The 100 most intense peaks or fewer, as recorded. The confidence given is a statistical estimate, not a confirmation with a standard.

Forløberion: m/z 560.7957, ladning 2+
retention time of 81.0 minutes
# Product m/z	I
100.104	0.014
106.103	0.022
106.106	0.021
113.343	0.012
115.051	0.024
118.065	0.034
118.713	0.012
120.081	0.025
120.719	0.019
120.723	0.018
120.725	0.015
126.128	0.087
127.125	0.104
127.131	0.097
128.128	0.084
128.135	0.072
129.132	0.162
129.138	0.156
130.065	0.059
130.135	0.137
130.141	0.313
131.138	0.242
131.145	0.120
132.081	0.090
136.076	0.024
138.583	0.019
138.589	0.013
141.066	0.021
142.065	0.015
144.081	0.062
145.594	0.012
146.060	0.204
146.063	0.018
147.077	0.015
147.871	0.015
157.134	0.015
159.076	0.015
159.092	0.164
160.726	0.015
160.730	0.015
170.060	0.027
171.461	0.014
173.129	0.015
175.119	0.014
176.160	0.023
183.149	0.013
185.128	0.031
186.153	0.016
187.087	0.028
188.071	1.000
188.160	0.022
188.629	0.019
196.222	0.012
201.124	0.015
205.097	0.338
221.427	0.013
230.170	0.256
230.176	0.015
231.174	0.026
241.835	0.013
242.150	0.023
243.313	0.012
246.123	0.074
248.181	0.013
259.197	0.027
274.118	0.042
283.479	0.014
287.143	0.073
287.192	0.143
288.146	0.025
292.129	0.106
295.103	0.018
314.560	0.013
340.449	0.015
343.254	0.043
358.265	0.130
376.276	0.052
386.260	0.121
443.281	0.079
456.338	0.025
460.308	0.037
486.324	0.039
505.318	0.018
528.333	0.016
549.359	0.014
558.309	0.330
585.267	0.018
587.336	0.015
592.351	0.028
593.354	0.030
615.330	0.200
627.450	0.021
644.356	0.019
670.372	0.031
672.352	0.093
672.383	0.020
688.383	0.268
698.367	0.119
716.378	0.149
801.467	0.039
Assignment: (tmt)-GVGDGTISW
How sure: 99%
Mass error: +0.5 ppm
Intensity explained: 58%
Backbone bonds with an ion: 8 of 8
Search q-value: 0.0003
Protein: GEO06356p1 (Uev1A, Q9VRL1)
Position in protein: 27-35
Precursor neutral mass: 1119.577 Da
Peptide ends: one end was not made by the enzyme
Peak labels: tag reporter at 126.128, tag reporter at 127.125, tag reporter at 127.131, tag reporter at 128.128, tag reporter at 128.135, tag reporter at 129.132, tag reporter at 129.138, tag reporter at 130.135, tag reporter at 130.141, tag reporter at 131.138, tag reporter at 131.145, imm W at 159.092, y1-18 at 187.087, y1 at 205.097, intact tag at 230.170, intact tag isotope at 231.174, a1 at 259.197, y2-18 at 274.118, b1 at 287.192, y2 at 292.129, a2 at 358.265, b2 at 386.260, b3 at 443.281, b4 at 558.309, a5 at 587.336, b5 at 615.330, a6 at 688.383, b6-18 at 698.367, b6 at 716.378

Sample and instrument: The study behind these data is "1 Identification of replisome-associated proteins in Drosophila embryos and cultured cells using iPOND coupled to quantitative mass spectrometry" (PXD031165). The analysed material came from Drosophila melanogaster. Digestion enzyme: trypsin. The fragmentation method was HCD.